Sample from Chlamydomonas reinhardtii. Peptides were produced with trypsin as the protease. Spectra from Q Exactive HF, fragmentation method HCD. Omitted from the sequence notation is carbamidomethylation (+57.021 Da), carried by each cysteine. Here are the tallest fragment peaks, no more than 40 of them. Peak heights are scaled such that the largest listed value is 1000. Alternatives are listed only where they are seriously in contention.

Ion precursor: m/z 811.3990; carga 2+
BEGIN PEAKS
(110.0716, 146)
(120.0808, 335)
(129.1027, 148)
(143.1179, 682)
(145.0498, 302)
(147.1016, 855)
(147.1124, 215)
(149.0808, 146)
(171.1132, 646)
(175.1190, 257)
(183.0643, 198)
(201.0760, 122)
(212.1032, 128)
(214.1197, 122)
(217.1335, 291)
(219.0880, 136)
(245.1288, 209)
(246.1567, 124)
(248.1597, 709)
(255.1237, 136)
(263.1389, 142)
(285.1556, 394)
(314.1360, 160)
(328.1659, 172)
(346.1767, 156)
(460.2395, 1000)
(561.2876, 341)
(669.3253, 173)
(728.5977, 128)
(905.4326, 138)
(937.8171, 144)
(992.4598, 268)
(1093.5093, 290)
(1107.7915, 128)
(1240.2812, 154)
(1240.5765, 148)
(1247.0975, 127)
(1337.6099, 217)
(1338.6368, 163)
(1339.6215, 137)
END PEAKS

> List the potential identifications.
AVNPFTSCALTPDTK (99%)

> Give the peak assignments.
imm(F) at 120.0808, y1-H2O+ at 129.1027, a2+ at 143.1179, y1+ at 147.1124, b2+ at 171.1132, internal NP at 212.1032, internal VN at 214.1197, internal PF-CO at 217.1335, internal PF at 245.1288, y2+ at 248.1597, b3+ at 285.1556, internal TPD at 314.1360, internal PFT-H2O at 328.1659, internal PFT at 346.1767, y4+ at 460.2395, y5+ at 561.2876, y12++ at 669.3253, y8+ at 905.4326, y9+ at 992.4598, y10+ at 1093.5093, y11+ at 1240.5765

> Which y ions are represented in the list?
y1, y2, y4, y5, y8, y9, y10, y11 and y12.